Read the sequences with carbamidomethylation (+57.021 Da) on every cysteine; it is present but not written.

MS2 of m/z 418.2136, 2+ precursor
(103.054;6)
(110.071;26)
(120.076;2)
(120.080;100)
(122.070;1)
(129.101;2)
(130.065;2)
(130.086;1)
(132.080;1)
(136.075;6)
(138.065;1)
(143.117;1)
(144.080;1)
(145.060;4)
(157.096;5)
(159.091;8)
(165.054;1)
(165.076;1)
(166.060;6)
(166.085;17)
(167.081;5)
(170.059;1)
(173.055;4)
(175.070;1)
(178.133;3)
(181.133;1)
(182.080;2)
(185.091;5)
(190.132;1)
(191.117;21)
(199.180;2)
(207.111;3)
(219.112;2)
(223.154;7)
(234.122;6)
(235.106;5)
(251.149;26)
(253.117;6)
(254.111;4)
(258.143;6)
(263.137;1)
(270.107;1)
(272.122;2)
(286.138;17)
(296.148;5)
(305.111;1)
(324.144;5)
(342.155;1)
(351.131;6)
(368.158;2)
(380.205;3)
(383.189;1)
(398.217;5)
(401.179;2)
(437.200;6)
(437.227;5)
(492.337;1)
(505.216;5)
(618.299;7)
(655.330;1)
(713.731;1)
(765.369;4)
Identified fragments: 166.085 -> y1+, 253.117 -> y2+, 437.200 -> y4+, 173.055 -> b2+, 286.138 -> b3+, 235.106 -> y2-H2O+, 145.060 -> a2+, 258.143 -> a3+, 157.096 -> internal-PS-CO, 167.081 -> internal-PS-H2O, 175.070 -> internal-SS, 185.091 -> internal-PS, 254.111 -> internal-PSS-H2O, 272.122 -> internal-PSS, 120.080 -> immonium F
Sequence: DGLIPSSF
Assignment confidence: 0.90
Modified residues: none
Formula: C38H58N8O13
Matched intensity: 49%
Bonds covered: 5 of 7
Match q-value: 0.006
Source protein: 40S ribosomal protein S21 (Bma-rps-21, A0A1I9G276)
Species: Brugia malayi

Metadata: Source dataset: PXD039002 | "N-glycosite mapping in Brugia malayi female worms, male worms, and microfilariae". Organism of origin: Brugia malayi. The study maps N-linked glycosylation sites across the proteome of the filarial parasite Brugia malayi at three host stages: adult female worms, adult male worms and microfilariae. Tryptic peptides were deglycosylated with PNGase F in 18O water, either without enrichment (total) or after Fbs1-GYR enrichment of N-glycopeptides. Each stage sample was a pooled lysate analysed in technical triplicate. Recorded for this sample: material: microfilariae; time: microfilariae; treatment: PNGase F deglycosylation in 18O water; extract: total tryptic peptides (no enrichment). Digestion of the proteins employed trypsin. MS instrument: Q Exactive | fragmentation: HCD.